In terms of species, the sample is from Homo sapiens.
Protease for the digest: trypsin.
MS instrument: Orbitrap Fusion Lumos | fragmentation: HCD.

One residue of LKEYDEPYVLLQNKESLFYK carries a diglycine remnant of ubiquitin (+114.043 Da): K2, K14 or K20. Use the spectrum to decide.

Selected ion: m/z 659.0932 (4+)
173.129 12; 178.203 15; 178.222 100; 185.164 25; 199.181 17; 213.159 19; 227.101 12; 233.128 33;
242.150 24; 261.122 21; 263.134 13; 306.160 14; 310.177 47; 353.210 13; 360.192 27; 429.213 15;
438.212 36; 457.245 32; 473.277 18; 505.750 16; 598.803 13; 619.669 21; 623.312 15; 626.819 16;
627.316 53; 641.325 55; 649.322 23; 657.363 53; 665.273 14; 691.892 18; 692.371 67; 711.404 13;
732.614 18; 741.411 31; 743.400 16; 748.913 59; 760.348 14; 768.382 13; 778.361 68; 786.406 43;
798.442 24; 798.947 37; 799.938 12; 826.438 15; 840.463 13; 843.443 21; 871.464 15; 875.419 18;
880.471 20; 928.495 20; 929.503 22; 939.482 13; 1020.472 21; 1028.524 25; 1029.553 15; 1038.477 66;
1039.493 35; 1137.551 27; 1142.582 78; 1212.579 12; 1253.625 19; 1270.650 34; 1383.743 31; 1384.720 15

Checked against y2+ at 310.177, y5+ at 657.363 and y6+ at 786.406: K14 fits, no fit for K20. The observation of y10++ at 692.371, b6+ at 778.361 and y8+ at 1142.582 is consistent with K14 and inconsistent with K2. Modified at K14: LKEYDEPYVLLQNK[GG]ESLFYK.

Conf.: secure, 99%
Assignments: {"185.16": "int(VL-CO)", "213.16": "int(VL)", "227.10": "int(EP)", "233.13": "int(PY-CO)", "242.15": "int(LQ)", "261.12": "int(PY)", "310.18": "y2+", "360.19": "int(PYV)", "429.21": "b7-H2O++", "438.21": "b7++", "457.25": "y3+", "473.28": "int(PYVL)", "598.80": "y18++++", "626.82": "y9-H2O++", "627.32": "y9-NH3++", "649.32": "b5+", "657.36": "y5+", "692.37": "y10++", "748.91": "y11++", "760.35": "b6-H2O+", "778.36": "b6+", "786.41": "y6+", "798.44": "y12++", "798.95": "y12++ M+1", "871.46": "y13-NH3++", "875.42": "b7+", "928.50": "y14++", "1020.47": "b8-H2O+", "1038.48": "b8+", "1137.55": "b9+", "1142.58": "y8+", "1253.63": "y9-NH3+", "1270.65": "y9+", "1383.74": "y10+"}